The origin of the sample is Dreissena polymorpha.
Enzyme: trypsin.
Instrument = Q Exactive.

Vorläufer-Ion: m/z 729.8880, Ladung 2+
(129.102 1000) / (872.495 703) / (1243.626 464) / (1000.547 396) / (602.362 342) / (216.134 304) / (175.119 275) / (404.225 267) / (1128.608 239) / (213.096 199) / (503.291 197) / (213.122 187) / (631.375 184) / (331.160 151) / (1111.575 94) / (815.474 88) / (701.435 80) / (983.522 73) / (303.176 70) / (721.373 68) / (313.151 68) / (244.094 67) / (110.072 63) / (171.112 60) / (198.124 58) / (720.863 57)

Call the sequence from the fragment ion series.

The neutral mass is 1457.761 Da for the 2+ precursor at m/z 729.8880.

y ladder from the C-terminus, baseline water + proton = 19.018:
y1 175.119: +156.101 = R
y(n) 303.176: +128.057 = a gap consistent with Q, or A + G
y(n) 404.225: +101.049 = T
y(n) 503.291: +99.066 = V
y(n) 602.362: +99.071 = V
y(n) 701.435: +99.073 = V
y(n) 815.474: +114.039 = N
y(n) 872.495: +57.021 = G
y(n) 1000.547: +128.052 = Q
y(n) 1128.608: +128.061 = Q
y(n) 1243.626: +115.018 = D
From the final y ion to the whole peptide (MH+): 215.14 = a gap consistent with K + S

b ions: N-terminus first, starting mass one proton (1.007):
b2 216.134: +215.127 = a gap consistent with K + S
b3 331.160: +115.026 = D

Result: <215.127>DQQGNVVVT<128.057>R, incomplete where a mass is shown.

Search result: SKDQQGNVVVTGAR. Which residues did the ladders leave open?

215.127: SK, 215.127 by calculation
128.057: GA, 128.059 by calculation
Its calculated mass is 1457.759 Da, and the precursor gives 1457.761.

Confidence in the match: high, 99%
Explained peaks: 175.119 y1, 198.124 b2-H2O, 216.134 b2, 244.094 int. DQ, 303.176 y3, 313.151 b3-H2O, 331.160 b3, 404.225 y4, 503.291 y5, 602.362 y6, 701.435 y7, 721.373 parent-NH3 2+, 815.474 y8, 872.495 y9, 983.522 y10-NH3, 1000.547 y10, 1111.575 y11-NH3, 1128.608 y11, 1243.626 y12